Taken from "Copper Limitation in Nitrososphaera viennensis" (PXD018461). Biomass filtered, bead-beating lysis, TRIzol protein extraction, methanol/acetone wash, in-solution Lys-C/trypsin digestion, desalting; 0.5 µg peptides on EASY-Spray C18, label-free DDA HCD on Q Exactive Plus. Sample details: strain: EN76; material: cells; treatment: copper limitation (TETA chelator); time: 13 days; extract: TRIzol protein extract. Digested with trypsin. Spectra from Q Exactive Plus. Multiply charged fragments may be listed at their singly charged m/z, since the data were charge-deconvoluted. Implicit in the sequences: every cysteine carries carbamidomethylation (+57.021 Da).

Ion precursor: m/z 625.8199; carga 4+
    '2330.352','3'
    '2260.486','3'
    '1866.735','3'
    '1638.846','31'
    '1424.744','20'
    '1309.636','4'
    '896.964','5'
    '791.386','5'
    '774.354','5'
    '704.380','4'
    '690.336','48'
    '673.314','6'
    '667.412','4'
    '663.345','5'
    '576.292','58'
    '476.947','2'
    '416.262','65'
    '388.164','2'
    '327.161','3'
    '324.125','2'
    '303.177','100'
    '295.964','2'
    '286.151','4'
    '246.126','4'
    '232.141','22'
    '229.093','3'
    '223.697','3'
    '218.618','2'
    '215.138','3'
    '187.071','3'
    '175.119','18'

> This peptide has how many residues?
Residues: 23.

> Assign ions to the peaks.
175.119 = y1; 232.141 = y2; 303.177 = y3; 416.262 = y4; 576.292 = y5; 690.336 = y6; 791.386 = y7; 187.071 = b2; 663.345 = b12^2+; 1424.744 = b13; 1638.846 = b15; 286.151 = y3-NH3; 673.314 = y6-NH3; 774.354 = y7-NH3; 896.964 = b17-H2O^2+; 215.138 = TI internal; 229.093 = NN internal; 388.164 = NCI internal

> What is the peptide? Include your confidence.
ADNNNTKKPQTIVVDATNCIAGR, probability 0.99

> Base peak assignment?
m/z 303.177 is y3: the last 3 residues (AGR), charge 1+.